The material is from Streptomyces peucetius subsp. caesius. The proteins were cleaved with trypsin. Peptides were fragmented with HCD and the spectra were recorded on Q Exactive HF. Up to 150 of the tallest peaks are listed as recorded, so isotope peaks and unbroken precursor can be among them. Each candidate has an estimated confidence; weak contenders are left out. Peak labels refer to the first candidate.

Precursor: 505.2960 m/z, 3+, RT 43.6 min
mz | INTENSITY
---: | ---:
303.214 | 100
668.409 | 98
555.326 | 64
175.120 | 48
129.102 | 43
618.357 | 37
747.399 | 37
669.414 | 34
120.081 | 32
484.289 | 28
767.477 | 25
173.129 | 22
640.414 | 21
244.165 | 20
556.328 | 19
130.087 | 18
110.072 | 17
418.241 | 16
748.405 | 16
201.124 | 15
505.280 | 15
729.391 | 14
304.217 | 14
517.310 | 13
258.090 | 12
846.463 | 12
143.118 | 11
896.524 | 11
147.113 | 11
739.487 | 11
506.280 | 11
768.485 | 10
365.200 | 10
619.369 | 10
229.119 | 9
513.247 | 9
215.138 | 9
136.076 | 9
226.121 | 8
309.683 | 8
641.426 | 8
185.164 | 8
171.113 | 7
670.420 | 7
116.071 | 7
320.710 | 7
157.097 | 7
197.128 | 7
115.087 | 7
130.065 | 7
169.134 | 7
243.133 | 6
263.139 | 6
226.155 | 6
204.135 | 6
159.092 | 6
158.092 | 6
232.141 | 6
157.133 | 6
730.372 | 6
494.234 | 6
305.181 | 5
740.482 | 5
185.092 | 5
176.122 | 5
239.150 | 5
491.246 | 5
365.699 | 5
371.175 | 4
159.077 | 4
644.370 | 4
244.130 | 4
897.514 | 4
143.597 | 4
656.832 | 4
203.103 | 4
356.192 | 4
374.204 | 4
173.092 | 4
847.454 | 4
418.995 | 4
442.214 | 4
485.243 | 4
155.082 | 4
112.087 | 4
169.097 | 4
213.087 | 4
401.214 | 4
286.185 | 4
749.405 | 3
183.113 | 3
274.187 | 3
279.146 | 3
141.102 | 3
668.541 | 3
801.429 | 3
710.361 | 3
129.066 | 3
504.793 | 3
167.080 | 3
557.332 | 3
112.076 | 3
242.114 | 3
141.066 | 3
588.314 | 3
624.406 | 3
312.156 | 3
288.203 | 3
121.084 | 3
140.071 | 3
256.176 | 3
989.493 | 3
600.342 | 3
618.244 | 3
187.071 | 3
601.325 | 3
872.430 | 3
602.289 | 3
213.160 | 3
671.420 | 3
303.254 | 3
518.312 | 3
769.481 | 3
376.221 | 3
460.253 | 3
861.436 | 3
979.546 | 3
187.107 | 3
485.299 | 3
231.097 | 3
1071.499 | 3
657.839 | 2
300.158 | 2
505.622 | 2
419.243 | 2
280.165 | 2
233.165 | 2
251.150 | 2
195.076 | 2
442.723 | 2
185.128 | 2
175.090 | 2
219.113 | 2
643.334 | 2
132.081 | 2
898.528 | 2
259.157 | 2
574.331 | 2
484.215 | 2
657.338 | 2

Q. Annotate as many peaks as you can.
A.
- y1 +R, 175.12
- y2 +K, 303.21
- y3 +D, 418.24
- y4 +V, 517.31
- y4^2, 259.16
- y5 +T, 618.36
- y5^2, 309.68
- y6 +E, 747.40
- y6^2, 374.20
- y7 +V, 846.46
- b2 +VR, 256.18
- b4 +LD, 484.29
- b5 +A, 555.33
- b6 +L, 668.41
- b7 +V, 767.48
- b8 +E, 896.52
- y1-NH3, 158.09
- y2-NH3, 286.19
- y2-NH3^2, 143.60
- y3-NH3, 401.21
- y5-H2O, 600.34
- y5-NH3, 601.33
- y6-H2O, 729.39
- y6-NH3, 730.37
- y6-H2O^2, 365.20
- b2-NH3, 239.15
- b2-NH3^2, 120.08
- a6, 640.41
- a7, 739.49
- int AL-CO, 157.13
- int DA-CO, 159.08
- int TV-CO, 173.13
- int TV-H2O, 183.11
- int AL, 185.13
- int LV-CO, 185.16
- int DA, 187.07
- int TV, 201.12
- int ET-CO, 203.10
- int ET-H2O, 213.09
- int LV, 213.16
- int LD, 229.12
- int ET, 231.10
- int DK, 244.13
- int LDA, 300.16
- immonium R-NH3, 112.09
- y1+i, 176.12
- y2+i, 304.22
- y6-H2O^2+i, 365.70
- y3+i, 419.24
- y4+i, 518.31
- b5+i, 556.33
- b5+2i, 557.33
- b6+i, 669.41
- b6+2i, 670.42
- b6+3i, 671.42
- y6+i, 748.41
- y6+2i, 749.41
- b7+i, 768.49
- b7+2i, 769.48

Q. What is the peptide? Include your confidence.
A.
  VRLDALVETVDKR: firm, 99%

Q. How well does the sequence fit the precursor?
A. Computed m/z 505.2947, giving +2.5 ppm error.

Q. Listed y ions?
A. y1, y2, y3, y4, y5, y6 and y7.